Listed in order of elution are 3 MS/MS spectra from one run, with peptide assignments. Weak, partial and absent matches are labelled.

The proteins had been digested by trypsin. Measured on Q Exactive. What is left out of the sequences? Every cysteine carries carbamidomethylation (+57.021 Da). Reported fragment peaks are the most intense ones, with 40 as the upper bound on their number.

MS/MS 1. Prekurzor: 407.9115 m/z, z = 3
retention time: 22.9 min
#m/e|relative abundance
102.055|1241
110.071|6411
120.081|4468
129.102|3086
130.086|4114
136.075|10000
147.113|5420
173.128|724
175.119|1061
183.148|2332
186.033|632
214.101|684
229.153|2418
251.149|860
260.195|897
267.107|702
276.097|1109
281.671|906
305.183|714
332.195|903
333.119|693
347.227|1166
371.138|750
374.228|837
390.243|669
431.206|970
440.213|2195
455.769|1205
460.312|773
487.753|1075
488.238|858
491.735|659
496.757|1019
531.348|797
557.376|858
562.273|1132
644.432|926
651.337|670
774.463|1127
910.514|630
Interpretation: TPLHEIALSIK [high, 99%]
Annotation: {"147.113": "y1", "260.195": "y2", "347.227": "y3", "460.312": "y4", "531.348": "y5", "644.432": "y6", "455.769": "y8(2+)", "374.228": "y10(3+)", "129.102": "y1-H2O", "130.086": "y1-NH3", "102.055": "imm. E", "110.071": "imm. H"}

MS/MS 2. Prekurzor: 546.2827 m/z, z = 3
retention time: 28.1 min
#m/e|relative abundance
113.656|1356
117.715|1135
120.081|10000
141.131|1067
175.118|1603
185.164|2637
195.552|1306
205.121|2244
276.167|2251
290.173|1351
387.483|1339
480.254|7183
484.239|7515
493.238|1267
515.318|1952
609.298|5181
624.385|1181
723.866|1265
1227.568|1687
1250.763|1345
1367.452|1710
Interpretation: none found

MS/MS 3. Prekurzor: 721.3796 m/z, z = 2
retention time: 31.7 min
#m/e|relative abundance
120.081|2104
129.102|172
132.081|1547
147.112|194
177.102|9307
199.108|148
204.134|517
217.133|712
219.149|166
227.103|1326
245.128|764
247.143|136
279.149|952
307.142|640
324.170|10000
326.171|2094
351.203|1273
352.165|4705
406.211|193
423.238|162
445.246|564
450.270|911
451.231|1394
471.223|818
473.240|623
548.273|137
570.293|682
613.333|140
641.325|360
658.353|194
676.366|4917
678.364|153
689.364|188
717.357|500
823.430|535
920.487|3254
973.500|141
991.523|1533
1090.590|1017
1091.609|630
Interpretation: unidentified